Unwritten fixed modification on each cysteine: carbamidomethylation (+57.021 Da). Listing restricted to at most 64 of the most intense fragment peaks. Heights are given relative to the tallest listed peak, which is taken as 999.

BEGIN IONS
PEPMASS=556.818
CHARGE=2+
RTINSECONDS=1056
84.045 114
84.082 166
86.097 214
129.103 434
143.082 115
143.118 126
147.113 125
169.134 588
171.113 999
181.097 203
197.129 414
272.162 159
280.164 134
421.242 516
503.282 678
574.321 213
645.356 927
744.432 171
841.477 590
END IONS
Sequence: VATPVAAPATSK
Reliability: near certain, 99%
Other possibilities: none found
Mods: none; Matched intensity: 90%; Protein match: DUF3617 domain-containing protein (CCNA_00698, A0A0H3C5D3); Taxon: Caulobacter vibrioides; Precursor neutral mass: 1111.621 Da; Order taken from the database: V1-A2, P8-S11
Peak annotations: 147.113 (y1), 503.282 (y5), 574.321 (y6), 645.356 (y7), 744.432 (y8), 841.477 (y9), 421.242 (y9(2+)), 171.113 (b2), 272.162 (b3), 129.103 (y1-H2O), 143.118 (a2), 143.082 (int(AA)), 169.134 (int(PV-CO)), 197.129 (int(PV)), 84.082 (imm K-NH3)

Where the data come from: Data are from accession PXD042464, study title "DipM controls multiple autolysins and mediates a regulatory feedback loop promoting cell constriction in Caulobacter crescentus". In terms of species, the sample is from Caulobacter vibrioides. The sample: strain: NA1000 derivative; material: cells; extract: anti-FLAG co-immunoprecipitation after formaldehyde crosslinking. Proteolysis was carried out with trypsin. Spectra were acquired by HCD fragmentation; the instrument was Q Exactive Plus.